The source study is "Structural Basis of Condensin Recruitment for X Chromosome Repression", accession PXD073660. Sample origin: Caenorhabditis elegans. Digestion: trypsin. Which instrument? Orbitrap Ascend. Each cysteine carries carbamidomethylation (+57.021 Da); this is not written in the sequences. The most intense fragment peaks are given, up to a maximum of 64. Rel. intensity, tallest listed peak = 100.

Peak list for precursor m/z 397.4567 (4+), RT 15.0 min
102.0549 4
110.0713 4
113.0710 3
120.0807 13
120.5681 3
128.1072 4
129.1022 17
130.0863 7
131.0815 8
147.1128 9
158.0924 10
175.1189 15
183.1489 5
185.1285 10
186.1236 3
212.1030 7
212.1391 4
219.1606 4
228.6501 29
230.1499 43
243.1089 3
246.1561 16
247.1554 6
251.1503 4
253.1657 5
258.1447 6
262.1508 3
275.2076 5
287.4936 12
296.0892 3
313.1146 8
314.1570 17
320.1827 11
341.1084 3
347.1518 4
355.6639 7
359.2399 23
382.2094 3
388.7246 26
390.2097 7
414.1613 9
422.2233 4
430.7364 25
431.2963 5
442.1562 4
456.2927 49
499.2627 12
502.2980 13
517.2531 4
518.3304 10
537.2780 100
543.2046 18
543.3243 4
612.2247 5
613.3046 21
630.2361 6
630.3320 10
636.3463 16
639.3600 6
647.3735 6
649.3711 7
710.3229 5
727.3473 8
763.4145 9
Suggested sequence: IRNDNNPNMSGVKK, high, 99%
Modifications: none
Chemical formula: C64H111N23O22S
Calculated mass: 1585.7995 Da
Cleavages seen: 9 of 13
Organism: Caenorhabditis elegans
Peak assignments: y1-H2O = 129.1022 | y1-NH3 = 130.0863 | y1 = 147.1128 | b2-NH3 = 253.1657 | y2 = 275.2076 | y8^3 = 287.4936 | b6-NH3^2 = 355.6639 | y7^2 = 382.2094 | y8-NH3^2 = 422.2233 | y8^2 = 430.7364 | y4 = 431.2963 | b4 = 499.2627 | y5 = 518.3304 | b5 = 613.3046 | y6 = 649.3711 | b6-NH3 = 710.3229 | b6 = 727.3473 | y7 = 763.4145